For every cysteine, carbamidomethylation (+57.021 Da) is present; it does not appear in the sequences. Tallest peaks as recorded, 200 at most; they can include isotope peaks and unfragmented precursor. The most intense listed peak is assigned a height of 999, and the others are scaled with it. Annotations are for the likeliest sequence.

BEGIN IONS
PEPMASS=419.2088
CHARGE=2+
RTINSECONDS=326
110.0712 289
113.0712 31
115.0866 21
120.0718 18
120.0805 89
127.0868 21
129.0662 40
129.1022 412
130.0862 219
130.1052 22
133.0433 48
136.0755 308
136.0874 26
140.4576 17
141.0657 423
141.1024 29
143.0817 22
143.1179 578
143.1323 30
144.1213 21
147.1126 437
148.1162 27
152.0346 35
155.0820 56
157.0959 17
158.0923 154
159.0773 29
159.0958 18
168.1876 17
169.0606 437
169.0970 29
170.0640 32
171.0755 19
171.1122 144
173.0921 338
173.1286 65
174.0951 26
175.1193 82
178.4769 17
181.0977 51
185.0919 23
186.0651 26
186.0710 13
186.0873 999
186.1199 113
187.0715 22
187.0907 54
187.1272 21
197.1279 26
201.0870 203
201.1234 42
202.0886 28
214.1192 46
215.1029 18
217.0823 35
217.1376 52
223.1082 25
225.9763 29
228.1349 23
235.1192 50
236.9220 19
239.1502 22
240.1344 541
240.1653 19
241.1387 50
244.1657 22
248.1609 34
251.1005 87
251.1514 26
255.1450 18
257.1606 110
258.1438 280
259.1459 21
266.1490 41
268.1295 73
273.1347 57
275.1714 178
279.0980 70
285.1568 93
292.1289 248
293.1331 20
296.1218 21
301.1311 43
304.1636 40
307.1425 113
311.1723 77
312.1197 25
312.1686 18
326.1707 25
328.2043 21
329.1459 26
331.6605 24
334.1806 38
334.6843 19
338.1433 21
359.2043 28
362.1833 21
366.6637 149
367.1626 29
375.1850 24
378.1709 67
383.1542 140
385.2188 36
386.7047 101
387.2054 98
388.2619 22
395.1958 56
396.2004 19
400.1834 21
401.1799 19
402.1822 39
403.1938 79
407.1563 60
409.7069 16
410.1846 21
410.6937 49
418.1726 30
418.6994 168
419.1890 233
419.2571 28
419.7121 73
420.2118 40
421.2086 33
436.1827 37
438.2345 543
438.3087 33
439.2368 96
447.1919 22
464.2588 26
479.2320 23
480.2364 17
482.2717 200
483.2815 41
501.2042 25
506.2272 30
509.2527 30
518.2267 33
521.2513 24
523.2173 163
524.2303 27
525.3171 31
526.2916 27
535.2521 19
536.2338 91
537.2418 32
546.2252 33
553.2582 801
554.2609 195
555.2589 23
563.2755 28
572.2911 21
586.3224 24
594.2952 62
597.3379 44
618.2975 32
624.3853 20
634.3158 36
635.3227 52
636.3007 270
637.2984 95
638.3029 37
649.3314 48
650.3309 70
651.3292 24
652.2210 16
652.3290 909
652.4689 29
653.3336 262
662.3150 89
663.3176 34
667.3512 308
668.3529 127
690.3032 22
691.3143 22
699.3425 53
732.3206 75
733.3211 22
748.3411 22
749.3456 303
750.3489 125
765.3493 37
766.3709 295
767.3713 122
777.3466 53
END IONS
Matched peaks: 147.1126 is y1, 275.1714 is y2, 438.2345 is y3, 553.2582 is y4, 652.3290 is y5, 766.3709 is y6, 186.0873 is b2, 285.1568 is b3, 400.1834 is b4, 129.1022 is y1-H2O, 130.0862 is y1-NH3, 258.1438 is y2-NH3, 421.2086 is y3-NH3, 535.2521 is y4-H2O, 536.2338 is y4-NH3, 634.3158 is y5-H2O, 749.3456 is y6-NH3, 169.0606 is b2-NH3, 268.1295 is b3-NH3, 383.1542 is b4-NH3, 158.0923 is a2, 257.1606 is a3, 410.6937 is p-NH3^2, 214.1192 is NV internal, 215.1029 is VD internal, 251.1005 is DY-CO internal, 279.0980 is DY internal, 292.1289 is YQ internal, 329.1459 is NVD internal, 407.1563 is DYQ internal, 506.2272 is VDYQ internal, 136.0755 is Y immonium, 130.1052 is y1-H2O iso1, 148.1162 is y1 iso1, 159.0958 is a2 iso1, 170.0640 is b2-NH3 iso1, 187.0907 is b2 iso1, 259.1459 is y2-NH3 iso1, 293.1331 is YQ internal iso1, 439.2368 is y3 iso1, 537.2418 is y4-NH3 iso1, 554.2609 is y4 iso1, 555.2589 is y4 iso2, 653.3336 is y5 iso1, 750.3489 is y6-NH3 iso1, 767.3713 is y6 iso1
Candidate peptides:
1. ANVDYQK: firm, 99%
Modified residues: none
Formula: C36H56N10O13
Monoisotopic mass: 836.4028 Da
Precursor mass error: +0.3 ppm
Bond coverage: 6 of 6
Precursor neutral mass: 836.403 Da

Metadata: Sampled organism(s): Scophthalmus maximus. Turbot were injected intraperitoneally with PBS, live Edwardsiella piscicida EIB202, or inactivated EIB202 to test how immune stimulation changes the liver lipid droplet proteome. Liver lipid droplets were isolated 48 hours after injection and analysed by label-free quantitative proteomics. The sample: material: liver lipid droplets; time: 48 hours post-injection; treatment: PBS injection (control). Protein cleavage by trypsin. Which instrument and fragmentation? Q Exactive HF and HCD.